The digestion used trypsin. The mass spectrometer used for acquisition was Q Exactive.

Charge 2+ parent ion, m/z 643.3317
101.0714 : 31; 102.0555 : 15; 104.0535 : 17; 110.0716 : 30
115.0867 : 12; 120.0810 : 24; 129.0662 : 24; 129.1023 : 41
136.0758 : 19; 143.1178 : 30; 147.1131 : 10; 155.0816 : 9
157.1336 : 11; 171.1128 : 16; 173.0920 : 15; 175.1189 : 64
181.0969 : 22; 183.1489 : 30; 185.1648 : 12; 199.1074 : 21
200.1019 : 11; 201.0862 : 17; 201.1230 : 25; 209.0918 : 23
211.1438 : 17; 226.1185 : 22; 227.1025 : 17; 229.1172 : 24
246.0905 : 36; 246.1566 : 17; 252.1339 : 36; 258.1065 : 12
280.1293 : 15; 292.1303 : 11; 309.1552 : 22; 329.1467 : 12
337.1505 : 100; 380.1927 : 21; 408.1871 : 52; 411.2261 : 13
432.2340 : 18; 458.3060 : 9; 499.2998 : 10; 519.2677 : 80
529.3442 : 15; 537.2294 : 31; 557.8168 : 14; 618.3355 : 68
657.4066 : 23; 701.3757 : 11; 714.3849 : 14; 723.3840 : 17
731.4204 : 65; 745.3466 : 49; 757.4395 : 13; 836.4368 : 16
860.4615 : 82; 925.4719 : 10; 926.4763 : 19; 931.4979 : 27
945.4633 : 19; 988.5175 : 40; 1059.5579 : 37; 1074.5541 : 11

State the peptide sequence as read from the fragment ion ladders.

The 2+ precursor at m/z 643.3317 corresponds to a neutral mass of 1284.649 Da.

y ions in order from the C-terminus, measured from water plus a proton (19.018):
y1 175.1189: +156.1011 = R
y2 246.1566: +71.0377 = A
y3 432.2340: +186.0774 = W
y4 519.2677: +87.0337 = S
y5 618.3355: +99.0678 = V
y6 731.4204: +113.0849 = L/I
y7 860.4615: +129.0411 = E
y8 931.4979: +71.0364 = A
y9 988.5175: +57.0196 = G
y10 1059.5579: +71.0404 = A
MH+ - last y ion: 226.10 = possibly E + P

That gives [226.10 Da]AGAELVSWAR; these steps do not settle the rest. L = Leu or Ile.

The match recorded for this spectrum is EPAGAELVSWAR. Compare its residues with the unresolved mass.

226.10: EP, 226.095 by calculation
Total: 1284.646 Da calculated, 1284.649 Da from the precursor.

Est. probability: 99%
Peak assignments:
ion	m/z
int. AG-CO	101.07
a1	102.06
int. AG	129.07
int. AE-CO	173.09
y1	175.12
a2	199.11
int. AGA	200.10
int. AE	201.09
b2-H2O	209.09
int. PAG	226.12
b2	227.10
y2	246.16
int. GAE	258.11
b3-H2O	280.13
int. AGAE	329.15
b4-H2O	337.15
b5-H2O	408.19
y3	432.23
y4	519.27
b6-H2O	537.23
y5	618.34
y6	731.42
y7	860.46
y8	931.50
y9	988.52
y10	1059.56